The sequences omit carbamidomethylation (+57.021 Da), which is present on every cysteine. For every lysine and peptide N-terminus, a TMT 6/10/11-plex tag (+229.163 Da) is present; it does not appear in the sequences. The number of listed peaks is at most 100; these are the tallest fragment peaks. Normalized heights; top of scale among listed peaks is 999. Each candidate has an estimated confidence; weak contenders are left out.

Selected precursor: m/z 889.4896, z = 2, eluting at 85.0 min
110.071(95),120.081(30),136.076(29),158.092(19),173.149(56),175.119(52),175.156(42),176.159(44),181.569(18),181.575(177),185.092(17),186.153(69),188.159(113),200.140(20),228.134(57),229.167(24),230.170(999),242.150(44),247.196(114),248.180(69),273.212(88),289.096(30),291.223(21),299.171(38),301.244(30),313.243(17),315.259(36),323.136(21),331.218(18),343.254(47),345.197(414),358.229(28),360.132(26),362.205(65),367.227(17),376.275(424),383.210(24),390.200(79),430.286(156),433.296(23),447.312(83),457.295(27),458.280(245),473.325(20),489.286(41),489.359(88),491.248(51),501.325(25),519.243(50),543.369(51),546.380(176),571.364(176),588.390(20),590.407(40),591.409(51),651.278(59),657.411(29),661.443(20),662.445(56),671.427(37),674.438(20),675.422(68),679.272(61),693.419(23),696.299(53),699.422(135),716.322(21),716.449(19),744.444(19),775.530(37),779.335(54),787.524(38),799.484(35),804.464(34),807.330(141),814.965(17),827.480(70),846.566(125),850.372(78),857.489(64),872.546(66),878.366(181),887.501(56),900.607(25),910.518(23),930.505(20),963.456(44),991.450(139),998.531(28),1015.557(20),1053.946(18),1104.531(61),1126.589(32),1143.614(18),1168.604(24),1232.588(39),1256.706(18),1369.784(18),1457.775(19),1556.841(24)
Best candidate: CECQALLQVAK - very high
Modified residues: only the fixed ones; Molecular formula: C70[13C]8H134N18[15N]2O22S2; Cleavages seen: 10 of 10; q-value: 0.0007
What each peak is: 376.275 y1; 447.312 y2; 546.380 y3; 674.438 y4; 787.524 y5; 900.607 y6; 390.200 b1; 519.243 b2; 679.272 b3; 807.330 b4; 878.366 b5; 991.450 b6; 1104.531 b7; 1232.588 b8; 430.286 y2-NH3; 657.411 y4-NH3; 362.205 a1; 491.248 a2; 651.278 a3; 779.335 a4; 850.372 a5; 963.456 a6; 299.171 int. QVA; 360.132 int. CQA; 230.170 tag ion

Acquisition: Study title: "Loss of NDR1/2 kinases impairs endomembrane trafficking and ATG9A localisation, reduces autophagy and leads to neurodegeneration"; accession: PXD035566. The origin of the sample is Mus musculus. Recorded for this sample: strain: C57BL/6J background; material: hippocampus; time: postnatal day 20; extract: total proteome (phospho-enrichment flow-through), high-pH reversed-phase fraction; tmt mix: 5 control and 5 Ndr1/2 double knockout hippocampi; fraction: high-pH fraction 4. The proteins underwent trypsin digestion. Note that the data were acquired on Orbitrap Eclipse with HCD fragmentation.